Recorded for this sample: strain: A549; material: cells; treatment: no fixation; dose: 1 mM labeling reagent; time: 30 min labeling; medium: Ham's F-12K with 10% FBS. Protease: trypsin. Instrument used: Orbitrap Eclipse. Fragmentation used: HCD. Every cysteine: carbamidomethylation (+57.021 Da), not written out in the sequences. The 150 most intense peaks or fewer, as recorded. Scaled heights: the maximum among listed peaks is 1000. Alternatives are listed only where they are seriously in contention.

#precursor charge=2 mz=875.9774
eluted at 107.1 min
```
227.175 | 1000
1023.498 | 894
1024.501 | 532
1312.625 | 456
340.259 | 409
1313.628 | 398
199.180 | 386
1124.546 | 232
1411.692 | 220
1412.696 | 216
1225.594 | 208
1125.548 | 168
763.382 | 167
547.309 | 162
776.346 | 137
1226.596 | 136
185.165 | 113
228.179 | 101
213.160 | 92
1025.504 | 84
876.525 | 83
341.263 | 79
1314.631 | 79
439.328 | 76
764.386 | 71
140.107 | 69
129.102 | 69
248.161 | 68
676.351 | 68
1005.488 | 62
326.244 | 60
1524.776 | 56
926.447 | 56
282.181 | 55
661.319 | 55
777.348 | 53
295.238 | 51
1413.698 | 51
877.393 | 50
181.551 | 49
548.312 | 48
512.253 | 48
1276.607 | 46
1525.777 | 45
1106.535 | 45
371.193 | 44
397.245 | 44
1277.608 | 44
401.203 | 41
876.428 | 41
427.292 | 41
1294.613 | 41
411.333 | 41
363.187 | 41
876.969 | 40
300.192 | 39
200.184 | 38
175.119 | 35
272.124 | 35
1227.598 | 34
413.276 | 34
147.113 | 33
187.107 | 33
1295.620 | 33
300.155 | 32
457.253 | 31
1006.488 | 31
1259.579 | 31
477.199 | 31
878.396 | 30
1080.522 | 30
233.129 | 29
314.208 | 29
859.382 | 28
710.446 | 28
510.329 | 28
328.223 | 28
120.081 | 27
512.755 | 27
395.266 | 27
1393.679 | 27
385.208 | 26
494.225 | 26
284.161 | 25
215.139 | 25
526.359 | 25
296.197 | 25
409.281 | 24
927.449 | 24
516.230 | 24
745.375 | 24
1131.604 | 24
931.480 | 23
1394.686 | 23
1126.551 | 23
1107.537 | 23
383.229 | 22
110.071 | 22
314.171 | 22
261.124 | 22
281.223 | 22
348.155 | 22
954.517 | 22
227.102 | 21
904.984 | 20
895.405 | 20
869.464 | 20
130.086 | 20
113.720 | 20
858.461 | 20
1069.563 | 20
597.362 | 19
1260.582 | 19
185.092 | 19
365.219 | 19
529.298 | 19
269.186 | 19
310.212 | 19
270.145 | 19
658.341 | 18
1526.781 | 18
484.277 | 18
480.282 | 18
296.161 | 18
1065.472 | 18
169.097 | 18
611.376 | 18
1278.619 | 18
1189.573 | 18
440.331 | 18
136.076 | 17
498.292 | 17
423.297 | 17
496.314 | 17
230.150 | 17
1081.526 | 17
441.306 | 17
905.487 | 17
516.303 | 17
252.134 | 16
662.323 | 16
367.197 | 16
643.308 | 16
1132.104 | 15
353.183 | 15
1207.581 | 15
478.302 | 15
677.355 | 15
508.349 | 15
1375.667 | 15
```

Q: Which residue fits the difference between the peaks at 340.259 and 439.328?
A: A difference of 99.069 is observed; it matches valine (V), residue mass 99.068.

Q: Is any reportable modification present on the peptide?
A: Yes. What should be reported: propionylation on K12.

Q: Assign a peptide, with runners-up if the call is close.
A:
1. LLIVSTTPYSEK[+56.0262]DTK (90%)

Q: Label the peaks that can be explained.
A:
129.102  y1-H2O
130.086  y1-NH3
136.076  immonium Y
147.113  y1
169.097  internal VS-H2O
185.165  internal IV-CO
187.107  internal VS
199.180  a2
200.184  a2 iso1
213.160  internal IV
227.175  b2
228.179  b2 iso1
230.150  y2-H2O
233.129  internal PY-CO
248.161  y2
261.124  internal PY
282.181  internal IVS-H2O
296.161  internal EK[+56.0262]-H2O
300.155  internal K[+56.0262]D
300.192  internal IVS
314.171  internal EK[+56.0262]
326.244  internal LIV
340.259  b3
341.263  b3 iso1
348.155  internal PYS
363.187  y3
401.203  internal SEK[+56.0262]
411.333  a4
413.276  internal LIVS
439.328  b4
440.331  b4 iso1
477.199  internal PYSE
508.349  b5-H2O
512.253  y8^2+
512.755  y8^2+ iso1
516.230  internal SEK[+56.0262]D
526.359  b5
529.298  y4-H2O
547.309  y4
548.312  y4 iso1
658.341  y5-H2O
661.319  internal PYSEK[+56.0262]
662.323  internal PYSEK[+56.0262] iso1
676.351  y5
677.355  y5 iso1
710.446  b7-H2O
745.375  y6-H2O
763.382  y6
764.386  y6 iso1
776.346  internal PYSEK[+56.0262]D
777.348  internal PYSEK[+56.0262]D iso1
926.447  y7
927.449  y7 iso1
1005.488  y8-H2O
1006.488  y8-H2O iso1
1023.498  y8
1024.501  y8 iso1
1025.504  y8 iso2
1106.535  y9-H2O
1107.537  y9-H2O iso1
1124.546  y9
1125.548  y9 iso1
1126.551  y9 iso2
1207.581  y10-H2O
1225.594  y10
1226.596  y10 iso1
1227.598  y10 iso2
1294.613  y11-H2O
1295.620  y11-H2O iso1
1312.625  y11
1313.628  y11 iso1
1314.631  y11 iso2
1393.679  y12-H2O
1394.686  y12-H2O iso1
1411.692  y12
1412.696  y12 iso1
1413.698  y12 iso2
1524.776  y13
1525.777  y13 iso1
1526.781  y13 iso2

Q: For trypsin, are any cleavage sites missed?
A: Zero.

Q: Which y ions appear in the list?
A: y1, y2, y3, y4, y5, y6, y7, y8, y9, y10, y11, y12 and y13.